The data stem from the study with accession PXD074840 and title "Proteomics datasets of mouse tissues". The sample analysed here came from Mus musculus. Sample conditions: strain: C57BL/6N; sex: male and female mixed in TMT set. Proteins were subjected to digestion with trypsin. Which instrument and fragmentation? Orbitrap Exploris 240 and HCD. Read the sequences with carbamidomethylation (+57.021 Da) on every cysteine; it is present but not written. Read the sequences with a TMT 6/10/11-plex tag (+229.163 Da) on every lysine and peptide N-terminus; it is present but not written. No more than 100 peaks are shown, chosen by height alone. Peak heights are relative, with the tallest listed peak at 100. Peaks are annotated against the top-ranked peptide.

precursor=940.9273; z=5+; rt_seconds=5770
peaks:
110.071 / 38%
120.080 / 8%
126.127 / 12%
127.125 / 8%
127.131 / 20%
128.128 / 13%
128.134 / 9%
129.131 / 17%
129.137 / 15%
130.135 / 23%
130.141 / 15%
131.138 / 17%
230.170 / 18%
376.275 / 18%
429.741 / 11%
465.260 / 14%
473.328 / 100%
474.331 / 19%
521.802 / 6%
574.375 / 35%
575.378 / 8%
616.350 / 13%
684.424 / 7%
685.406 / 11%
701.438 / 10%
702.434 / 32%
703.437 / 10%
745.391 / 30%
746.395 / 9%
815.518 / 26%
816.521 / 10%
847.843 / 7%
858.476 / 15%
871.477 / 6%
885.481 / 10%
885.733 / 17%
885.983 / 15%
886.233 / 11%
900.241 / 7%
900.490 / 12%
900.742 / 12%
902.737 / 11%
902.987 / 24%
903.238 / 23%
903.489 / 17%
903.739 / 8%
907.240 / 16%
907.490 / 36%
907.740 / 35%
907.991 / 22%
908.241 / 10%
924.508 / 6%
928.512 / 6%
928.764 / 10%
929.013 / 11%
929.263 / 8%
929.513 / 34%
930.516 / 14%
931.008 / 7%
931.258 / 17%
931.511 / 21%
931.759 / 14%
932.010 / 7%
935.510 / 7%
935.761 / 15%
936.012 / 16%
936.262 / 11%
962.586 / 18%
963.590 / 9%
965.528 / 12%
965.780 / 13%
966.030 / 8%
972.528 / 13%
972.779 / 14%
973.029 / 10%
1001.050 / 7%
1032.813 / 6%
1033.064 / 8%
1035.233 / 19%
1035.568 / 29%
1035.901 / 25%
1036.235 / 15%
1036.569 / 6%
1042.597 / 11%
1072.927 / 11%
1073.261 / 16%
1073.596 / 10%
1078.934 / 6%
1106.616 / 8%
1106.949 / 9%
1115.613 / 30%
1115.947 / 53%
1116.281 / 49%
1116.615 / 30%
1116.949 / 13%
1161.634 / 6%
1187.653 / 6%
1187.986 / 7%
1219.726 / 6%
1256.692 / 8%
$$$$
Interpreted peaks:
mz,ion
376.275,y_1 +K
473.328,y_2 +P
574.375,y_3 +T
702.434,y_4 +Q
815.518,y_5 +L
962.586,y_6 +F
1219.726,y_9 +GSL
616.350,b_4
745.391,b_5 +E
858.476,b_6 +L
929.513,b_7 +A
1042.597,b_8 +L
1256.692,b_10 +VD
1035.233,b_22+++
1072.927,b_23+++ +L
1115.613,b_24+++ +Q
684.424,y_4-H2O
685.406,y_4-NH3
110.071,immonium H
120.080,immonium F
230.170,tag ion
126.127,reporter ion
127.125,reporter ion
127.131,reporter ion
128.128,reporter ion
128.134,reporter ion
129.131,reporter ion
129.137,reporter ion
130.135,reporter ion
130.141,reporter ion
131.138,reporter ion
474.331,y_2 iso1
575.378,y_3 iso1
703.437,y_4 iso1
746.395,b_5 iso1
816.521,y_5 iso1
930.516,b_7 iso1
963.590,y_6 iso1
1035.568,b_22+++ iso1
1035.901,b_22+++ iso2
1036.235,b_22+++ iso3
1073.261,b_23+++ iso1
1073.596,b_23+++ iso2
1115.947,b_24+++ iso1
1116.281,b_24+++ iso2
1116.615,b_24+++ iso3
Putative peptide: SLADELALVDVLEDKLKGEMMDLQHGSLFLQTPK
How sure: almost certain, 99%
Other possibilities: nothing close
Precursor error: +0.2 ppm
Bond coverage: 16 of 33
Source protein: L-lactate dehydrogenase B chain (Ldhb, P16125)
Position in protein: 44-77
Taxon: Mus musculus
Precursor neutral mass: 4699.600 Da
Order not fixed by the main ion series: S1-D4, V9-D10, V11-D22, G26-L28